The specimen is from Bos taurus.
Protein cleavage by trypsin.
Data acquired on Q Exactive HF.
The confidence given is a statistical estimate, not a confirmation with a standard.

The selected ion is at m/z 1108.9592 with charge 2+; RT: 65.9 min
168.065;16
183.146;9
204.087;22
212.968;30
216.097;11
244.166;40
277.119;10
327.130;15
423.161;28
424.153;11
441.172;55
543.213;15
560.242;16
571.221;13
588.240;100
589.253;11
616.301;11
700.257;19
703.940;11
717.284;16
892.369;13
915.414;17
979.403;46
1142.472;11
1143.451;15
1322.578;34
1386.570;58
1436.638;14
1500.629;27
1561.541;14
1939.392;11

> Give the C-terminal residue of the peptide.
Lysine, symbol K.

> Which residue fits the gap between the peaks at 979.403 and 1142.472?
Difference 163.069, in line with tyrosine (Y) (residue mass 163.063).

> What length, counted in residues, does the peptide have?
18 residues in total.

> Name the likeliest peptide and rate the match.
[-17.0265]-QNTNFENPFYSEM[+15.9949]ENEPK
Estimated probability: 99%
Alternatives: none found

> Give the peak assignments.
216.097: internal NT, 244.166: y(2), 277.119: internal FE, 327.130: b(3), 423.161: b(4)-H2O, 441.172: b(4), 560.242: a(5), 588.240: b(5), 700.257: b(6)-NH3, 717.284: b(6), 892.369: y(7), 979.403: y(8), 1142.472: y(9), 1436.638: y(12)-CH4SO, 1500.629: y(12)

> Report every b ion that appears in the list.
b3, b4, b5 and b6.